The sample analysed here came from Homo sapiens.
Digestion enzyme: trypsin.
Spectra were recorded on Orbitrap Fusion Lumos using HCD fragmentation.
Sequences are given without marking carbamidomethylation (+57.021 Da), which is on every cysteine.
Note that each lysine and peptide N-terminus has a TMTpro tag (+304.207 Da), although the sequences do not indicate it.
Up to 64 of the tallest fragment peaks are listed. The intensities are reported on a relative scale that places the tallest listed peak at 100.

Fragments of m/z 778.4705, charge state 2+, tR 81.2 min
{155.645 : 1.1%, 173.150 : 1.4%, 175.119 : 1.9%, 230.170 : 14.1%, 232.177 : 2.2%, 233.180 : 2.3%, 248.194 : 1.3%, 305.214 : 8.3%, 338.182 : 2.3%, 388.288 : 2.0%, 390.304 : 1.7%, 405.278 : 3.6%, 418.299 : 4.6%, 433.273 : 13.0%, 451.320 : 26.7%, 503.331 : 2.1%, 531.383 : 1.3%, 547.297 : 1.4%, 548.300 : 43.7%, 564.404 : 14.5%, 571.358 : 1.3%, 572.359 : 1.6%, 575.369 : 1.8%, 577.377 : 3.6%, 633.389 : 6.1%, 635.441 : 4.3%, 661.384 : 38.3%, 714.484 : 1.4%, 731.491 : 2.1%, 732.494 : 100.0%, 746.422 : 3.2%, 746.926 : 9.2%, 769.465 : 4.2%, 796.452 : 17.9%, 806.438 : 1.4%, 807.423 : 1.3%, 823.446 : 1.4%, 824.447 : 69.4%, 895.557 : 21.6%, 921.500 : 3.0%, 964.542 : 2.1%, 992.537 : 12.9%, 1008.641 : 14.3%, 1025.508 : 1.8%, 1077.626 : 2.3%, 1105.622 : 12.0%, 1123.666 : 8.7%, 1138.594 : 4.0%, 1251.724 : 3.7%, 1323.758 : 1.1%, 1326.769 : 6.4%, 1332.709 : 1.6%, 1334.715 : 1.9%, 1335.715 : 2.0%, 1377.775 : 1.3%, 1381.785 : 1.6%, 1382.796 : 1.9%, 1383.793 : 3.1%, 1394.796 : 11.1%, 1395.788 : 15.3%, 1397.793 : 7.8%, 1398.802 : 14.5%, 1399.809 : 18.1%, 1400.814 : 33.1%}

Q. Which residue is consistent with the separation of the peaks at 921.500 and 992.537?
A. The difference is 71.037, which corresponds to alanine (A), residue mass 71.037.

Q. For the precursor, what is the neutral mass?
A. 1554.926 Da, obtained as 2 × (m/z − 1.00728).

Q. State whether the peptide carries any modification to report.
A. No, none to report.

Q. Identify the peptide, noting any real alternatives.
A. QDLYPALK (confidence 99%)

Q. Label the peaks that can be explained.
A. 732.494: y4, 824.447: b4, 548.300: b2, 661.384: b3, 451.320: y1, 895.557: y5, 796.452: a4, 564.404: y2, 1008.641: y6, 433.273: b1, 992.537: b6, 1105.622: b7, 1123.666: y7, 305.214: cleaved tag, 633.389: a3, 635.441: y3, 769.465: precursor-18(2+), 405.278: a1, 921.500: b5, 1077.626: a7, 964.542: a6, 806.438: b4-18, 714.484: y4-18, 807.423: b4-17

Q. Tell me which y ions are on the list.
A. y1, y2, y3, y4, y5, y6 and y7.